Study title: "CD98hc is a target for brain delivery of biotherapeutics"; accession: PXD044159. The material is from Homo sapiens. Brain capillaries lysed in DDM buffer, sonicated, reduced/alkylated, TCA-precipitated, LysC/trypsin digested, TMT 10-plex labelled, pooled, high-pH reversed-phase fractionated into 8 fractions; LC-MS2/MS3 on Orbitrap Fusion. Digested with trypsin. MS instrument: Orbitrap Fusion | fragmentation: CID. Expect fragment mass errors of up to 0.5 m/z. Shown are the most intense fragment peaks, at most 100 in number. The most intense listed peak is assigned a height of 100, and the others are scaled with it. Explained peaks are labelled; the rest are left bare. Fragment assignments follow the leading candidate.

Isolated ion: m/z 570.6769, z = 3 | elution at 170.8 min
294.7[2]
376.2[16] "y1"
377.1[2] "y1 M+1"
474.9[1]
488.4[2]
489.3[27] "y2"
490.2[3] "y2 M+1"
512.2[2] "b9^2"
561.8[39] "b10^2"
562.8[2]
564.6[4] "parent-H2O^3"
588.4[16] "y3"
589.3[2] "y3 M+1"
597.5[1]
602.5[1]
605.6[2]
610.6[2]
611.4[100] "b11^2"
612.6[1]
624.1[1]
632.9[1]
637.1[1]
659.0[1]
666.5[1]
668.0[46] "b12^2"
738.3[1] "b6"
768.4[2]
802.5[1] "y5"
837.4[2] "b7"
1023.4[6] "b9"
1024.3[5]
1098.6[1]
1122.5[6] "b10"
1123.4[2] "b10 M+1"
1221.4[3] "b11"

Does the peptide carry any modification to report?
Yes: a TMT 6/10/11-plex tag on K13.

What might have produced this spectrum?
NPILWNVADVVIK[TMT6plex] 99%

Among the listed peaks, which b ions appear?
b6, b7, b9, b10, b11 and b12.

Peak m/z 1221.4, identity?
The m/z 1221.4 peak is b11, meaning the first 11 residues (NPILWNVADVV), charge 1+.